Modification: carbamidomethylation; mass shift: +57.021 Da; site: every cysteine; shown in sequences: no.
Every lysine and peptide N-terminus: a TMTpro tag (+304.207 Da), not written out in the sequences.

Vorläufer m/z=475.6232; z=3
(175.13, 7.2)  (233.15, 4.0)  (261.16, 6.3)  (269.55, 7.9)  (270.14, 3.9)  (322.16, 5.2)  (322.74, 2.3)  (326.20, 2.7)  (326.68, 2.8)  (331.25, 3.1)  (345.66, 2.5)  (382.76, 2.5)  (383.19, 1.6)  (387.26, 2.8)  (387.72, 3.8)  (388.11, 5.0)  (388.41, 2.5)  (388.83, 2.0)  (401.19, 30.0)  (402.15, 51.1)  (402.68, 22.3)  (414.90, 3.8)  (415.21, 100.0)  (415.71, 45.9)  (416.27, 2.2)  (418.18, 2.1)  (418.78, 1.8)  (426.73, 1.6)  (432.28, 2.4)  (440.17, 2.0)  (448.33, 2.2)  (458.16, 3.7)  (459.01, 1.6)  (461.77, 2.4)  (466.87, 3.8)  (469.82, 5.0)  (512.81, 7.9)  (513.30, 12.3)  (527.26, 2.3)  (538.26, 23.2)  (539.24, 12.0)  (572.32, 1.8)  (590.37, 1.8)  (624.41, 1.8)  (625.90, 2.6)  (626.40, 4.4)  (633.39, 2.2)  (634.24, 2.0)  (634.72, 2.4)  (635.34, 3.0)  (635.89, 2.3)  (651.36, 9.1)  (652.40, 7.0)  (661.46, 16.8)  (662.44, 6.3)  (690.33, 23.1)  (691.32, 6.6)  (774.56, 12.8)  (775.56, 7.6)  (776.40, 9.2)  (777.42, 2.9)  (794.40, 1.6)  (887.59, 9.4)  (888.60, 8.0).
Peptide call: LATALLHPER
Match probability: 99%
Formula: C58[13C]7H110N16[15N]2O17 | Calculated monoisotopic mass: 1423.8472 Da | Precursor error: +0.4 ppm | Share of listed intensity explained: 27% | Cleavages seen: 6 of 9 | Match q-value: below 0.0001 | Source protein: Uncharacterized protein (KY5_6286, A0A291QIJ6) | Protein's organism: Streptomyces formicae | Precursor neutral mass: 1423.848 Da
What each peak is: {"175.13": "y1", "401.19": "y3", "538.26": "y4", "651.36": "y5", "326.20": "y5++", "382.76": "y6++", "590.37": "b3", "661.46": "b4", "774.56": "b5", "387.72": "b5++", "887.59": "b6", "513.30": "b7++", "625.90": "b9++", "662.44": "b4 M+1", "775.56": "b5 M+1"}

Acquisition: Species sampled: Streptomyces formicae. Recorded for this sample: material: whole-cell biomass; medium: SFM agar; time: 5 days growth. Digestion protease: trypsin. Fragmentation: CID; instrument: Orbitrap Eclipse. Fragment tolerance: 0.5 m/z.